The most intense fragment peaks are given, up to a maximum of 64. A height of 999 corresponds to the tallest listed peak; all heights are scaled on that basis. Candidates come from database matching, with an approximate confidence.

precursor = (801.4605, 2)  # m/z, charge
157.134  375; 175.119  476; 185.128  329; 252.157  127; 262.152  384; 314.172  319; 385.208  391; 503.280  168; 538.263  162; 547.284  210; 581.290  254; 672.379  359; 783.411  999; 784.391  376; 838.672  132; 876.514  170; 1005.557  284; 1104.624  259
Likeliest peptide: AIEALVELFLNELK
Confidence: near certain
Mods: none
Formula: C75H124N16O22
Theoretical neutral mass: 1600.9076 Da
Explained intensity: 40%
Protein match: Unconventional myosin-XVB (MYO15B, Q96JP2)
Order taken from the database: A1-I2, L8-L10, N11-K14
Peak annotations:
- 503.280: y4
- 876.514: y7
- 1005.557: y8
- 1104.624: y9
- 185.128: b2
- 314.172: b3
- 385.208: b4
- 157.134: a2

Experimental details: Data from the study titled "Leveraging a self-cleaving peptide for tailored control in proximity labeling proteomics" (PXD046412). The biological source of the sample is Homo sapiens. Recorded for this sample: material: cells; extract: streptavidin pull-down of biotinylated proteins. Proteolysis was carried out with trypsin. These spectra were measured on Q Exactive HF. Processing: isotope clusters collapsed and converted to charge 1; other peaks left as measured.